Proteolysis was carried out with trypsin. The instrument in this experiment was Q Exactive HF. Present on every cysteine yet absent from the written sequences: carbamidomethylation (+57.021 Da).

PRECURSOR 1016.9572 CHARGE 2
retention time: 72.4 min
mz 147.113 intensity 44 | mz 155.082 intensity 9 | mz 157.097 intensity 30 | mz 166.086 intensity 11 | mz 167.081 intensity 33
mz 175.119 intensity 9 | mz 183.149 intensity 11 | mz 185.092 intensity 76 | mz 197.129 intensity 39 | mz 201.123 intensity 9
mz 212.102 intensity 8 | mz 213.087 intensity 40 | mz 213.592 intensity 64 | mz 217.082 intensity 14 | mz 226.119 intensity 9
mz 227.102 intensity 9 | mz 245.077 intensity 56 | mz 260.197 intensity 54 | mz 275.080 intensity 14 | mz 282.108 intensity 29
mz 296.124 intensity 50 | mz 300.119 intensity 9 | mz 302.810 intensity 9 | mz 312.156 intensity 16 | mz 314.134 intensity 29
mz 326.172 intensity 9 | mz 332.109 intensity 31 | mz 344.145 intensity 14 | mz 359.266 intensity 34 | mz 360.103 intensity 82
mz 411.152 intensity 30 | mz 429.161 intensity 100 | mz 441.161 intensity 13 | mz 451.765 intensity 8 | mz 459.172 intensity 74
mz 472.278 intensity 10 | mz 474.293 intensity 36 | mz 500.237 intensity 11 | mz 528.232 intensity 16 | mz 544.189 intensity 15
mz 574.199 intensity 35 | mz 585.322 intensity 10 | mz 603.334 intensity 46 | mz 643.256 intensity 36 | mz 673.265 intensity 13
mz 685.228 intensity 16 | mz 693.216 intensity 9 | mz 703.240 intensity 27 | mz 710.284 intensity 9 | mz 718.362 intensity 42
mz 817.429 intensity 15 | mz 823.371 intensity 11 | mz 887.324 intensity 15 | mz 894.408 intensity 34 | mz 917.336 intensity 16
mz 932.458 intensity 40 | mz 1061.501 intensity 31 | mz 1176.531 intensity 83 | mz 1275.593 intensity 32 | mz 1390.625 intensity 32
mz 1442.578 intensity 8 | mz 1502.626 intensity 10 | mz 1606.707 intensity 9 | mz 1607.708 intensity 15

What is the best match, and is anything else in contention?
LTDPSEDVDEDVDEDVLK
ID confidence: high

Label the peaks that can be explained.
147.113: y1
197.129: b2-H2O
260.197: y2
282.108: internal DPS-H2O
296.124: internal TDP-H2O
300.119: internal DPS
312.156: b3-H2O
314.134: internal TDP
332.109: internal SED
344.145: internal EDV
359.266: y3
360.103: internal DED
429.161: internal DPSE
459.172: internal EDVD
474.293: y4
528.232: internal PSEDV
585.322: y5-H2O
603.334: y5
643.256: internal PSEDVD
718.362: y6
817.429: y7
932.458: y8
1061.501: y9
1176.531: y10
1275.593: y11
1390.625: y12
1502.626: y13-NH3
1606.707: y14
1607.708: y14 iso1